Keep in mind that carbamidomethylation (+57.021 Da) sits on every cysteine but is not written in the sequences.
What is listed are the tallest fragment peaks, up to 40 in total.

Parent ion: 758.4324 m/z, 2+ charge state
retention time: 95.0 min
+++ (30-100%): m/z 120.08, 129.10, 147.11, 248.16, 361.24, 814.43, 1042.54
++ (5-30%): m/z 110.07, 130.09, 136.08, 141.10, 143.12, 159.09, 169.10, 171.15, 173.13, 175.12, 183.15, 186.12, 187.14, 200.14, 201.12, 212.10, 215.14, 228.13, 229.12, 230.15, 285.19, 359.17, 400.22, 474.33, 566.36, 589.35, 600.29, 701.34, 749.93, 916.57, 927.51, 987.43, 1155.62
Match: KGVDEATIIDILTK
Confidence in the match: 0.99
Elemental formula: C67H118N16O23
Precursor mass error: -3.5 ppm
Matched intensity: 69%
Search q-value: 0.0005
Protein: Annexin A1 (ANXA1, P04083)
Protein positions: 58-71
Residues the ladder does not order: K1-G2, E5-A6
Ions assigned: 129.10 is y1-H2O+, 130.09 is y1-NH3+, 147.11 is y1+, 169.10 is b2-NH3+, 186.12 is b2+, 187.14 is int(TI-CO), 201.12 is int(ID-CO), 215.14 is int(TI), 229.12 is int(ID), 230.15 is y2-H2O+, 248.16 is y2+, 285.19 is b3+, 361.24 is y3+, 400.22 is b4+, 474.33 is y4+, 589.35 is y5+, 600.29 is b6+, 701.34 is b7+, 749.93 is precursor-NH3++, 814.43 is b8+, 916.57 is y8+, 927.51 is b9+, 1042.54 is b10+, 1155.62 is b11+

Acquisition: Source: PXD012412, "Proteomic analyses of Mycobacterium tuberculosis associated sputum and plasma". Species in the dataset: Mycobacterium tuberculosis and Homo sapiens. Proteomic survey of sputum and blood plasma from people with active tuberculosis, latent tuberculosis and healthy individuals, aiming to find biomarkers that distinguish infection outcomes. The sample: extract: FASP tryptic digest. The digesting enzyme was trypsin. The instrument was Q Exactive, and the fragmentation method was HCD.